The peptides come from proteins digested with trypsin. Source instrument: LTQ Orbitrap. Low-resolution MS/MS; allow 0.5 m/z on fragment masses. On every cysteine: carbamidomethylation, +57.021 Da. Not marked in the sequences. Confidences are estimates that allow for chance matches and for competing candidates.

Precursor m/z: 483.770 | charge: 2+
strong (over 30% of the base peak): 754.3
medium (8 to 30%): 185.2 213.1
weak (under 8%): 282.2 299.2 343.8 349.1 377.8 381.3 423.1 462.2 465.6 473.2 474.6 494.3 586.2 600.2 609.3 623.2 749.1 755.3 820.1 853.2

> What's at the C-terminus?
Lysine (K)

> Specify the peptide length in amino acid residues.
Residue count: 8.

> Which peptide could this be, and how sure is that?
IVMELYAK, probability 99%

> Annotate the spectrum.
- 185.2: a2
- 213.1: b2
- 377.8: y6++
- 381.3: y3
- 586.2: b5
- 623.2: y5
- 754.3: y6
- 755.3: y6 iso1
- 853.2: y7

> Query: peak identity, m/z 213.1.
For m/z 213.1, the assignment is b2: the first 2 residues (IV), charge 1+.

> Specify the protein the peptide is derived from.
Peptidyl-prolyl cis-trans isomerase (Os02g0121300, A0A0P0VE12), residues 20 to 27.